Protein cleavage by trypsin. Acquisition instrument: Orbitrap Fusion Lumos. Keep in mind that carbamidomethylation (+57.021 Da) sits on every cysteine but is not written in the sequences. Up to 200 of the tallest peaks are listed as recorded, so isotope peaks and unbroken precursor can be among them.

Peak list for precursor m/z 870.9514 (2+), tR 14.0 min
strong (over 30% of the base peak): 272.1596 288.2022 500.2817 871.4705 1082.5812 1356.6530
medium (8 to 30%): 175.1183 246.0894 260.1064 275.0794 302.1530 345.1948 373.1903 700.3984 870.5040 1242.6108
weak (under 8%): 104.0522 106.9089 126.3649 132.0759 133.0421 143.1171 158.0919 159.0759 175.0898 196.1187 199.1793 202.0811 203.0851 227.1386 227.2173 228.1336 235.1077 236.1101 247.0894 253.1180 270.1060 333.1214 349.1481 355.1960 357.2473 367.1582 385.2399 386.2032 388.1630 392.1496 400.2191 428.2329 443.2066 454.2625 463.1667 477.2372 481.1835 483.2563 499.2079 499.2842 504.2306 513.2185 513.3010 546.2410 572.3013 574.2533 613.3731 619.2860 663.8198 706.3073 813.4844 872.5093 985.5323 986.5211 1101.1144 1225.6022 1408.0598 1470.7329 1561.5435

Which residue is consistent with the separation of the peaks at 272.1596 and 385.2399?
With a residue mass of 113.0841, leucine or isoleucine (L/I) matches the gap of 113.0803.

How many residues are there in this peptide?
Number of residues: 16.

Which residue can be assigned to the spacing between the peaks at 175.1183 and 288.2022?
For a gap of 113.0839, the match is leucine or isoleucine (L/I), with residue mass 113.0841.

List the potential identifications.
TGIINCPDGISIPDLR
Estimated confidence: 99%

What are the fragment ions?
133.0421 = immonium C(cam); 158.0919 = y1-NH3; 159.0759 = b2; 175.1183 = y1; 228.1336 = int IN; 270.1060 = int PDG; 272.1596 = b3; 275.0794 = int NC; 288.2022 = y2; 357.2473 = a4; 385.2399 = b4; 386.2032 = y3-NH3; 388.1630 = int INC; 483.2563 = y4-NH3; 499.2842 = b5; 500.2817 = y4; 700.3984 = y6; 813.4844 = y7; 985.5323 = y9; 1082.5812 = y10; 1242.6108 = y11; 1356.6530 = y12

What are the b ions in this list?
b2, b3, b4 and b5.

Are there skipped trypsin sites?
Missed cleavages: none.

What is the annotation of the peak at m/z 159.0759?
The ion b2 accounts for m/z 159.0759: the first 2 residues (TG), charge 1+.

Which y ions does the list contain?
y1, y2, y4, y6, y7, y9, y10, y11 and y12.